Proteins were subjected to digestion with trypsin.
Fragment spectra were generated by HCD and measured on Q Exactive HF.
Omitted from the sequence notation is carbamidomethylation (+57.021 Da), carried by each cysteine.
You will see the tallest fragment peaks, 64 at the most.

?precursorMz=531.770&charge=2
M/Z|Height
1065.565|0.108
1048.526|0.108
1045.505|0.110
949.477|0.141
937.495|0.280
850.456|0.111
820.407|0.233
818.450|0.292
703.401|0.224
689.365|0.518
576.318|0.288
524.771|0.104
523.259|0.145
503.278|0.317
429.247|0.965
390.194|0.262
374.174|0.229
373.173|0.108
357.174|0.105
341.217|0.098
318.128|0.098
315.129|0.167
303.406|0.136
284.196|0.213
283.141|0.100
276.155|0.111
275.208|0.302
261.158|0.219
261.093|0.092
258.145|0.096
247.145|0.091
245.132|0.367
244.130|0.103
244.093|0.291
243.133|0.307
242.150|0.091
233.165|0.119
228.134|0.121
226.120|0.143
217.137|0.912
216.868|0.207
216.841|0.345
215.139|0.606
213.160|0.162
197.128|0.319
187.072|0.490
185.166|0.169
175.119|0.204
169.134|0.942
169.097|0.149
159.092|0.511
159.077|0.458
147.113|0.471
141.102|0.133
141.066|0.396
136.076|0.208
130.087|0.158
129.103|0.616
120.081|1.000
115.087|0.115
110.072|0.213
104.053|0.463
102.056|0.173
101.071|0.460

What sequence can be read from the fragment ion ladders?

The precursor ion at m/z 531.770 carries charge 2+, so its neutral mass is 1061.525 Da.

Reading from the C-terminal end, the y series starts at water plus a proton (19.018):
y1 147.113: +128.095 = K
y2 276.155: +129.042 = E
y3 390.194: +114.039 = N
y4 503.278: +113.084 = L/I
y5 689.365: +186.087 = W
y6 820.407: +131.042 = M
Final y -> MH+: 242.13 = a gap (could be E + L/I, or K + N, in either order)

Series: b; read from: N-terminus; start: a proton (1.007):
b2 243.133: +242.126 = a gap (could be E + L/I, or K + N, in either order)
b3 374.174: +131.041 = M

What the steps support is <242.126>MWLNEK; they leave the rest open. Any L could be I.

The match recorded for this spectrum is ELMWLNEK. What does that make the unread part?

Gap 242.126 -> EL (242.127)
The peptide's calculated mass is 1061.522 Da.

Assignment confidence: almost certain
Ion assignments:
- y1-H2O, 129.103
- a2, 215.139
- y5, 689.365
- imm W, 159.092
- y1, 147.113
- imm M, 104.053
- y4, 503.278
- b2, 243.133
- y3, 390.194
- y6, 820.407
- b3, 374.174
- a1, 102.056
- y1-NH3, 130.087
- precursor-NH3++, 523.259
- y2, 276.155
- y3-NH3, 373.173
- int. LNE, 357.174
- y2-H2O, 258.145